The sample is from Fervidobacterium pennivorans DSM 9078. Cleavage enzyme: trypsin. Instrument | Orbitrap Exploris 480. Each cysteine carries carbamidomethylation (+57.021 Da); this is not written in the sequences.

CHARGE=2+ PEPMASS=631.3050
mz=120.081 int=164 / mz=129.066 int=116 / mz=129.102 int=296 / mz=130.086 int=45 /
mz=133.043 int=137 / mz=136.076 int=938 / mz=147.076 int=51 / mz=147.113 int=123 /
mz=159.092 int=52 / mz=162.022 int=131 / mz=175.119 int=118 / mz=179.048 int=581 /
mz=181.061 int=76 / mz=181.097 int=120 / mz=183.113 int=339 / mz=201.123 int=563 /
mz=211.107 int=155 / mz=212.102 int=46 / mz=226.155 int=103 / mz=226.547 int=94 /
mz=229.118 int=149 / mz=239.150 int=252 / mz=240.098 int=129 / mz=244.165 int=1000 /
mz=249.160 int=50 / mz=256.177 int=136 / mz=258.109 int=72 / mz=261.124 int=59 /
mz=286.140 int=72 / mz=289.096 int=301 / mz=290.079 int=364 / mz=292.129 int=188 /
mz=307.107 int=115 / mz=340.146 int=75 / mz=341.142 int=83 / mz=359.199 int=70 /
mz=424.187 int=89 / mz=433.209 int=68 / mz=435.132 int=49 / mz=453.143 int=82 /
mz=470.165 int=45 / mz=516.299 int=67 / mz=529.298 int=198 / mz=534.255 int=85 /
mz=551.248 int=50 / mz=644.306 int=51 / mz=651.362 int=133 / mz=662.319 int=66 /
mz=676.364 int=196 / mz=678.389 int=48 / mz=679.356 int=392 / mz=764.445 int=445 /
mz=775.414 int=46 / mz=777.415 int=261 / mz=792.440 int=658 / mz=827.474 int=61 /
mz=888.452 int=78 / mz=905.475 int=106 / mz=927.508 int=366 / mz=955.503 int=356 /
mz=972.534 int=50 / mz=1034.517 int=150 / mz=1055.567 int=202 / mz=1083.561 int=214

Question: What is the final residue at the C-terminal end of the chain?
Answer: C = cysteine.

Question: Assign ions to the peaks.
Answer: y1 at 179.048, y2 at 307.107, y3 at 470.165, b2 at 256.177, b5 at 679.356, b6 at 792.440, b7 at 955.503, b8 at 1083.561, y2-H2O at 289.096, y2-NH3 at 290.079, y3-NH3 at 453.143, b2-NH3 at 239.150, b6-NH3 at 775.414, a5 at 651.362, a6 at 764.445, a7 at 927.508, a8 at 1055.567, internal PYY at 424.187, imm(C(cam)) at 133.043, imm(Y) at 136.076

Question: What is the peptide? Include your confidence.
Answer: {"VRPYYIYQC": "high, 99%"}

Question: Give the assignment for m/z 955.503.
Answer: Assignment for m/z 955.503: b7, i.e. the first 7 residues (VRPYYIY), charge 1+.

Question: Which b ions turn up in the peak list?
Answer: b2, b5, b6, b7 and b8.

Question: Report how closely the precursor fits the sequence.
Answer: Compared with the calculated m/z (631.3053), the error amounts to -0.5 ppm.